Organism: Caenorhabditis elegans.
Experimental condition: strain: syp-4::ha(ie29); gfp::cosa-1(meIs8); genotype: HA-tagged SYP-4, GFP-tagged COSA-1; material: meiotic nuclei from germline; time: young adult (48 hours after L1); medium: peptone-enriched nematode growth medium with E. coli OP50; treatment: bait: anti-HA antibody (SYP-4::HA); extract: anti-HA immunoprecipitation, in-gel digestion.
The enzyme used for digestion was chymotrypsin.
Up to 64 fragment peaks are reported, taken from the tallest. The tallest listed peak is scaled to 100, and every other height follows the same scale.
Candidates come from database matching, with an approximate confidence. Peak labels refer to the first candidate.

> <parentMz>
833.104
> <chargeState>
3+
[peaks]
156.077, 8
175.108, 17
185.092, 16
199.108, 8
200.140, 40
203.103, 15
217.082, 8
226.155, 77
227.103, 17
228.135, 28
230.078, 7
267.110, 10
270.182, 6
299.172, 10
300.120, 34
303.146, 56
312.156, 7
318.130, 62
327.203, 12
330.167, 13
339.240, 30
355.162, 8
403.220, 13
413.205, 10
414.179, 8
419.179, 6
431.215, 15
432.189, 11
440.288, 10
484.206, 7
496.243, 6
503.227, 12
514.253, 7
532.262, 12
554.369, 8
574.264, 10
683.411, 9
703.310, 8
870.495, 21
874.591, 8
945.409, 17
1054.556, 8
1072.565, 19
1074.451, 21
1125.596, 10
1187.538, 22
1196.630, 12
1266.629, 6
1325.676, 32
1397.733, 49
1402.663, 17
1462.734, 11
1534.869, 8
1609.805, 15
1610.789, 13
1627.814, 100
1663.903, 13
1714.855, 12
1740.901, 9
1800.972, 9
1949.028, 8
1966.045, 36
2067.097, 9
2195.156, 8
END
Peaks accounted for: 175.11 a2, 185.09 b2-18, 199.11 internal TP, 203.10 b2, 217.08 internal TD, 226.16 internal PK, 267.11 internal EH, 300.12 b3-18, 303.15 y2, 312.16 internal TDL-18, 318.13 b3, 327.20 internal TPK, 330.17 internal TDL, 339.24 internal PKI, 403.22 a4, 413.21 b4-18, 414.18 y3-18, 431.22 b4, 432.19 y3, 440.29 internal LTPK, 503.23 y4, 514.25 b5-18, 532.26 b5, 554.37 internal PKSKL, 574.26 y5, 683.41 internal PKSKLE, 703.31 y6, 870.50 b8, 945.41 y8, 1074.45 y9, 1187.54 y10, 1402.66 y12, 1609.81 y14-18, 1610.79 y14-17, 1627.81 y14, 1740.90 y15, 1949.03 y17-17, 1966.05 y17, 2067.10 y18, 2195.16 b20
Assignment: TTDLTPKIPKSKLENQEAAEHF - 0.99
Mods: none; Molecular formula: C110H177N29O37; Calculated monoisotopic mass: 2496.2860 Da; Intensity explained: 70%; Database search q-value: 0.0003; Protein: Ribosome biogenesis protein NOP53 (Y39B6A.33, Q9NEU5); Location: 138-159; Measured neutral mass: 2496.290 Da